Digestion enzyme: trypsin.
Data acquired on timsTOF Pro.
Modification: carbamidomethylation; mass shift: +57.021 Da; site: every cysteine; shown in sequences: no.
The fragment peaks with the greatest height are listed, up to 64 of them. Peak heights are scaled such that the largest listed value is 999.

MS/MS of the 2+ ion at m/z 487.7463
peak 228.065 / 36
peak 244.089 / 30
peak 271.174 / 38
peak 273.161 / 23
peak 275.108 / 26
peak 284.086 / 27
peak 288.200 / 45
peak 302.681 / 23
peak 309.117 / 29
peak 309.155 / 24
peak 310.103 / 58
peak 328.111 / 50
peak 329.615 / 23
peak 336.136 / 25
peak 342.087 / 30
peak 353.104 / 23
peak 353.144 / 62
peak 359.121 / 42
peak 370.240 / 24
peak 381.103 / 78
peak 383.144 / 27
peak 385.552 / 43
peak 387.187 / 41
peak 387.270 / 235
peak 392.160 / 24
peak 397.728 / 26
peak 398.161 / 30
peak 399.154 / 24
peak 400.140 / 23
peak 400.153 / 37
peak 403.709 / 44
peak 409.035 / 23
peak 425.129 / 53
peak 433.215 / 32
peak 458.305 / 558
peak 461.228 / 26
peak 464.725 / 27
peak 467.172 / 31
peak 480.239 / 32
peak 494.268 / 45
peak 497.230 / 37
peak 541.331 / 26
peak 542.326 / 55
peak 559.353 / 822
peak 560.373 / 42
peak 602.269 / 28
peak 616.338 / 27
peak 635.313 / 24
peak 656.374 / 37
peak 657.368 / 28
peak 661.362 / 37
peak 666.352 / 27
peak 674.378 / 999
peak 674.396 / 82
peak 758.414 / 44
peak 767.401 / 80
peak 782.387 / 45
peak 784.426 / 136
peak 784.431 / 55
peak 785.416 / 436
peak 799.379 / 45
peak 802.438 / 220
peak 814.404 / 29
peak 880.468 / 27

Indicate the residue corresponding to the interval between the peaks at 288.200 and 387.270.
They sit 99.070 apart, and that matches valine (V) (residue mass 99.068).

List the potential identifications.
GDQDTAVLR (confidence 0.99)

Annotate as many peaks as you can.
288.200 (y2); 387.270 (y3); 458.305 (y4); 559.353 (y5); 674.378 (y6); 802.438 (y7); 271.174 (y2-NH3); 370.240 (y3-NH3); 542.326 (y5-NH3); 656.374 (y6-H2O); 784.431 (y7-H2O); 785.416 (y7-NH3); 284.086 (b3-NH3); 244.089 (DQ internal); 387.187 (DTAV internal)

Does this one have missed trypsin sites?
None present.

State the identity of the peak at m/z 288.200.
Assignment for m/z 288.200: y2, i.e. the last 2 residues (LR), charge 1+.

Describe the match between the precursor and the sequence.
The computed m/z is 487.7487; the error is therefore -4.9 ppm.